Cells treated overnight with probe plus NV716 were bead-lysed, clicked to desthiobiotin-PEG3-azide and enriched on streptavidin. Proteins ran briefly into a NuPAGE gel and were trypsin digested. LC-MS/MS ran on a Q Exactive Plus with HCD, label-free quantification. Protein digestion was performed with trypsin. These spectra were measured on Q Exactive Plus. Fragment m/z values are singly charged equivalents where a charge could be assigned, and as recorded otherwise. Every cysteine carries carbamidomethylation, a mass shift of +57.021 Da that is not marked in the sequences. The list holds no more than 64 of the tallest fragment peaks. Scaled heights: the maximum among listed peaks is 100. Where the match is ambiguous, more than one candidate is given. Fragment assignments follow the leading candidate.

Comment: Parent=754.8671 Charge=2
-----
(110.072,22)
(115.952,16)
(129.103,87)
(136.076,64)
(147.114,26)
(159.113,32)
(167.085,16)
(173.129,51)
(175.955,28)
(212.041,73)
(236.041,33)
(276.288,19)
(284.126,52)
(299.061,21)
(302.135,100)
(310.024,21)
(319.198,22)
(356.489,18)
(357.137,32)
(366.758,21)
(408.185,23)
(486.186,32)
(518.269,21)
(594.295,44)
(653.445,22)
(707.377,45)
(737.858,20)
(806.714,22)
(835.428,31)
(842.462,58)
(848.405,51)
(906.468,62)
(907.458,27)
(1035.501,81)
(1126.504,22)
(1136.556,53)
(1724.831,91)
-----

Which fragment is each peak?
y1 +K = 147.114 | y3 +AT = 319.198 | y5 +QM[+15.9949] = 594.295 | y6 +I = 707.377 | y7 +Q = 835.428 | y8 +A = 906.468 | y9 +E = 1035.501 | y9++ = 518.269 | y10 +T = 1136.556 | b3 +VSD = 302.135 | y1-H2O = 129.103 | b3-H2O = 284.126 | a2 = 159.113

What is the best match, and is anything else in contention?
VSDATEAQIQM[+15.9949]ATK, 0.99

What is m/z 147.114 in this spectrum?
m/z 147.114 is due to y1, that is, the last residue (K), charge 1+.